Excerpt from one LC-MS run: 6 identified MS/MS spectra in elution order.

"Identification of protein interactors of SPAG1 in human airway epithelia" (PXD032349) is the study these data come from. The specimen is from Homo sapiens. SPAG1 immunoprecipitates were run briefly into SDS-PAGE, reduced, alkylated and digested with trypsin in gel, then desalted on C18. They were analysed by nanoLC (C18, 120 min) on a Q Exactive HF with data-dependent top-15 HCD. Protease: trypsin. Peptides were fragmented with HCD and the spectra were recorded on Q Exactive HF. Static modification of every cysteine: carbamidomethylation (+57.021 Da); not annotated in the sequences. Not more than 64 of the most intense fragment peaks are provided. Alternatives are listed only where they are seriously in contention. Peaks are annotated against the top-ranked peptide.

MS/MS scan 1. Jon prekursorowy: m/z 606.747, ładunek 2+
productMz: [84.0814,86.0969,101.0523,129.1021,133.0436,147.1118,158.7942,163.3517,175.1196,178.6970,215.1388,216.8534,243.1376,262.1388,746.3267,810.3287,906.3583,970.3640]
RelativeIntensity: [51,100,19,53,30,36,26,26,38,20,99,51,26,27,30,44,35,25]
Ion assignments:
immonium K-NH3 84.0814
immonium L/I 86.0969
y(1)-H2O 129.1021
immonium C(cam) 133.0436
y(1) 147.1118
a(2) 215.1388
b(2) 243.1376
y(2) 262.1388
y(8)-CH4SO 746.3267
y(8) 810.3287
y(9)-CH4SO 906.3583
y(9) 970.3640
Sequence: LECGGSAM[Oxidation]EDK, very likely, 90%
Neutral mass: 1211.479 Da

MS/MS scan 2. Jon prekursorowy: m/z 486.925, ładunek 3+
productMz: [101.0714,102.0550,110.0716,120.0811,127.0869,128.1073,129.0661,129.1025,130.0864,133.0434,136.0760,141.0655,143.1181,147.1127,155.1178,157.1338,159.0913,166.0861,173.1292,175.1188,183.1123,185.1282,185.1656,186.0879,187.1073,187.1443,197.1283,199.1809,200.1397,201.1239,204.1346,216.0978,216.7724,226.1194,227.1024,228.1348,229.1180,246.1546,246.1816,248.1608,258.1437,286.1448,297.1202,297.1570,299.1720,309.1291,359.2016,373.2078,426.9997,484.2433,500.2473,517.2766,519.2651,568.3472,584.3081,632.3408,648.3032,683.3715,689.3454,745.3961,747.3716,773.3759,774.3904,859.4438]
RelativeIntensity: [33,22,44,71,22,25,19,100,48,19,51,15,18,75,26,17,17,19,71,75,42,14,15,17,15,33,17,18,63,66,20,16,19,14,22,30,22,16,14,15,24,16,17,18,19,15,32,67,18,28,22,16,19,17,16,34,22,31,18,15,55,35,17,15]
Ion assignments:
immonium Q 101.0714
immonium E 102.0550
y(1)-H2O 129.1025
y(1)-NH3 130.0864
y(1) 147.1127
b(2) 187.1073
y(2)-H2O 258.1437
b(3)-H2O 297.1570
GQL internal 299.1720
y(3) 373.2078
y(4)-NH3 484.2433
b(5) 500.2473
y(5)-CH4SO 584.3081
y(5) 648.3032
y(6)-CH4SO 683.3715
y(6) 747.3716
Sequence: VSQGQLVVM[Oxidation]QPEK, near certain, 99%
Neutral mass: 1457.753 Da

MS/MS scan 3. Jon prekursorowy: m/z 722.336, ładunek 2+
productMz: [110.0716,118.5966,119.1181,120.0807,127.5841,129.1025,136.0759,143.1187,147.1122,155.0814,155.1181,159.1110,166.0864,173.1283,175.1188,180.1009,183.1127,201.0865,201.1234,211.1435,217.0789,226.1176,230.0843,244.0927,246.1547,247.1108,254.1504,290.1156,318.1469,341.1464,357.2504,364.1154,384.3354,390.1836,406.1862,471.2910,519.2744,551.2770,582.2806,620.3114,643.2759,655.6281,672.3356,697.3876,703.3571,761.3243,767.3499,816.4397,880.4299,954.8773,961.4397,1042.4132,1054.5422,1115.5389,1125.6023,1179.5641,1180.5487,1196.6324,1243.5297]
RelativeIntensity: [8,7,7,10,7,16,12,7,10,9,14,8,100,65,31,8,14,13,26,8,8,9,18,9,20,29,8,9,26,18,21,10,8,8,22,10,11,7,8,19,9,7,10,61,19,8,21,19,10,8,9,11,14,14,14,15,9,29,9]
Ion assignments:
a(2) 173.1283
y(1) 175.1188
b(2)-H2O 183.1127
b(2) 201.1234
y(2) 246.1547
TDM[Oxidation] internal 364.1154
y(3) 406.1862
y(4) 519.2744
y(5) 620.3114
y(6)-CH4SO 703.3571
y(6) 767.3499
y(7)-CH4SO 816.4397
y(7) 880.4299
y(10) 1243.5297
Sequence: TVTDM[Oxidation]LM[Oxidation]TICAR, near certain, 99%
Neutral mass: 1442.657 Da
Probable co-eluting peptide: VM[Oxidation]AAENIPENPLK/2 at m/z 721.37, with y(1) 147.1122, b(2) 247.1108, b(3) 318.1469, y(3) 357.2504, y(4) 471.2910, y(6) 697.3876

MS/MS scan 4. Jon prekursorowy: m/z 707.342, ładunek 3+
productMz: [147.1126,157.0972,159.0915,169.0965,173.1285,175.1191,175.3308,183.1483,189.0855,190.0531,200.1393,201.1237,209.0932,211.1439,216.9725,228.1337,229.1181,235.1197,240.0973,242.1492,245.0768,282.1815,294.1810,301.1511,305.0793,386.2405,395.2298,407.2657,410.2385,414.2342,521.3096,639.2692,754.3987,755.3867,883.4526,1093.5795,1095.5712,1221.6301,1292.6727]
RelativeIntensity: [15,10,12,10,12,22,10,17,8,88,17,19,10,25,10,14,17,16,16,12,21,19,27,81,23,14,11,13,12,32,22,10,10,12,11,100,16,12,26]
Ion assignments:
y(1) 175.1191
b(1) 190.0531
PLA internal 282.1815
b(2) 305.0793
PSPL internal 395.2298
PLAQ internal 410.2385
y(6) 754.3987
y(7) 883.4526
y(9) 1093.5795
y(10) 1221.6301
y(11) 1292.6727
Sequence: [Acetyl]-M[Oxidation]DEPSPLAQPLELNQHSR, very likely, 90%
Neutral mass: 2119.004 Da

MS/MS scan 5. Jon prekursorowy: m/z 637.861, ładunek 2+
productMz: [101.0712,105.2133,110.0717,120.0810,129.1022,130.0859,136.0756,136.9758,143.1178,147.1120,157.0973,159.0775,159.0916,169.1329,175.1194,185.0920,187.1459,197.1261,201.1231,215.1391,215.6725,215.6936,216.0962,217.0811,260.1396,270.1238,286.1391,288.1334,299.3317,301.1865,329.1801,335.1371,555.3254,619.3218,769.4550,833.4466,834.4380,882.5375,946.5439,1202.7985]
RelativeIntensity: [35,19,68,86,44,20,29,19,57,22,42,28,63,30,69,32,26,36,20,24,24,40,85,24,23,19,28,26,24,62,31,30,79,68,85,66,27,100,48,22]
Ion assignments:
b(2) 159.0775
y(1) 175.1194
b(3) 216.0962
a(4) 301.1865
b(4) 329.1801
y(5)-CH4SO 555.3254
y(5) 619.3218
y(7)-CH4SO 769.4550
y(7) 833.4466
y(8)-CH4SO 882.5375
y(8) 946.5439
Sequence: SAGILTLPIM[Oxidation]SR, near certain, 99%
Neutral mass: 1273.707 Da

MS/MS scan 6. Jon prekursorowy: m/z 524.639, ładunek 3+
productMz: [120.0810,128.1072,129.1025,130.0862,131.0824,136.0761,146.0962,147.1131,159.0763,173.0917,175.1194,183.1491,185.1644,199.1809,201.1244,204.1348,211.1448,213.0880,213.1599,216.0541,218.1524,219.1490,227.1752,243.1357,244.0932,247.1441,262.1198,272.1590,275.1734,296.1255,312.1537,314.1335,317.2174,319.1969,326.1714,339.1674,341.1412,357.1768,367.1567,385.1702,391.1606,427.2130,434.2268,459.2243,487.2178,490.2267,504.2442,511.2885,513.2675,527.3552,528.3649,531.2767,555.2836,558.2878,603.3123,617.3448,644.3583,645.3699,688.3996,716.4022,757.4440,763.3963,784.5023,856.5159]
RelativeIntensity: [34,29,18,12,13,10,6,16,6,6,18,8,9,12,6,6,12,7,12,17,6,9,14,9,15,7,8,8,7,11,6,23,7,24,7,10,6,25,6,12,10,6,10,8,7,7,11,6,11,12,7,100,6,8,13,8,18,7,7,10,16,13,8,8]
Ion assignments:
immonium F 120.0810
y(1)-H2O 129.1025
y(1)-NH3 130.0862
y(1) 147.1131
y(2)-NH3 201.1244
y(2) 218.1524
a(2) 219.1490
b(2) 247.1441
PDT-H2O internal 296.1255
PDT internal 314.1335
y(3) 319.1969
LPD internal 326.1714
NEL-H2O internal 339.1674
NEL internal 357.1768
PDTA internal 385.1702
FNE internal 391.1606
y(4) 434.2268
b(4) 490.2267
FNEL internal 504.2442
y(5)-H2O 513.2675
y(5) 531.2767
b(5) 603.3123
y(6) 644.3583
a(6) 688.3996
b(6) 716.4022
y(7) 757.4440
y(8) 856.5159
Sequence: VFNELLVLLPDTAK, near certain, 99%
Neutral mass: 1570.895 Da